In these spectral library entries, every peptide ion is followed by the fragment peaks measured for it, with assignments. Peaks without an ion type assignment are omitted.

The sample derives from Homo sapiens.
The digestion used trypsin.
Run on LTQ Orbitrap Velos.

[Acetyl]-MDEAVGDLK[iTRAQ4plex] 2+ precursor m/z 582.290
404.300 | 100 y2
245.077 | 96 int(DE)
291.215 | 57 y1
289.086 | 53 b2
174.058 | 40 b1
576.348 | 32 y4
418.128 | 25 b3
146.063 | 20 a1
217.082 | 17 int(DE-CO)
316.114 | 15 int(DEA)
675.417 | 11 y5
519.326 | 8 y3
145.108 | 7 intact tag
102.055 | 6 immonium E
104.053 | 6 immonium M
272.124 | 5 int(VGD)
390.133 | 5 a3
489.166 | 4 b4
143.118 | 4 int(AV-CO)
746.454 | 4 y6
227.066 | 4 int(DE-H2O)
298.103 | 3 int(DEA-H2O)
201.087 | 3 int(EA)
400.117 | 3 b3-H2O
558.337 | 3 y4-H2O
173.092 | 2 int(EA-CO)
171.112 | 2 int(AV)
386.289 | 1 y2-H2O
274.189 | 1 y1-NH3
183.077 | 1 int(EA-H2O)
471.155 | 1 b4-H2O
502.300 | 1 y3-NH3
271.075 | 1 b2-H2O
Estimated confidence: 0.99

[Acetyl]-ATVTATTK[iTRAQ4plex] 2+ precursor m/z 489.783
374.252 | 100 y2-H2O
197.092 | 83 b2-H2O
215.102 | 83 b2
291.215 | 48 y1
296.160 | 42 b3-H2O
284.160 | 33 int(TVT-H2O)
397.208 | 24 b4-H2O
392.264 | 19 y2
314.171 | 12 b3
302.171 | 11 int(TVT)
286.176 | 9 a3
187.108 | 9 a2
493.312 | 9 y3
475.300 | 7 y3-H2O
564.349 | 7 y4
415.217 | 6 b4
Estimated confidence: 0.99